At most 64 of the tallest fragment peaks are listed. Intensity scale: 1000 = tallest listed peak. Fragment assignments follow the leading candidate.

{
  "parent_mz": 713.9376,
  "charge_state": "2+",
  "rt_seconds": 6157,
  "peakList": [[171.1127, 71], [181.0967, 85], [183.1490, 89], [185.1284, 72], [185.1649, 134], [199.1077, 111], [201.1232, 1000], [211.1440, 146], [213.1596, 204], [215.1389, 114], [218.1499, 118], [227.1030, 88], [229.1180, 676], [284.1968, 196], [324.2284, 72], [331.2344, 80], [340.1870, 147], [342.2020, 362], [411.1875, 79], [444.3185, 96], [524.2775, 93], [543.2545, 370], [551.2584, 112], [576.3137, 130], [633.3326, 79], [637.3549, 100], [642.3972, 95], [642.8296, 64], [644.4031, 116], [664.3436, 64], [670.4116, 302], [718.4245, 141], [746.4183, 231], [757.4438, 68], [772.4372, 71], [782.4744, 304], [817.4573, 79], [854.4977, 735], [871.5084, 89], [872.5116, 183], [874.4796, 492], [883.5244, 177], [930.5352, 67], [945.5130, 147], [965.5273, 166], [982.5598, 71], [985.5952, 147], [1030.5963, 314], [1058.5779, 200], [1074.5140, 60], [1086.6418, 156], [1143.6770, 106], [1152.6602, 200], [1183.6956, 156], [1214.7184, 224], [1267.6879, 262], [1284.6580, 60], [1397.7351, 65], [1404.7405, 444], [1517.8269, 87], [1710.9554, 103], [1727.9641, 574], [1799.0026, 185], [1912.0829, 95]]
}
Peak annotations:
| m/z | ion |
|---|---|
| 782.4744 | y8+ |
| 883.5244 | y9+ |
| 1030.5963 | y10+ |
| 1143.6770 | y11+ |
| 1214.7184 | y12+ |
| 213.1596 | b2+ |
| 284.1968 | b3+ |
| 1183.6956 | b12+ |
| 185.1649 | a2+ |
Assignment: VLALFTPILAGSPK
Certainty: 90%
Formula: C69H115N15O17
Monoisotopic mass: 1425.8595 Da
Order not fixed by the main ion series: V1-L2, P7-S12, P13-K14

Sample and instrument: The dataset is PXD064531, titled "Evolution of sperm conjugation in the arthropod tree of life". Sample conditions: organism: Cuerna striata; material: spermatostyles (pooled from several males); extract: SDS-PAGE gel slice, in-gel tryptic digest; fraction: gel slice 3. The digest was prepared with trypsin. Instrument for these spectra: Orbitrap Fusion Lumos.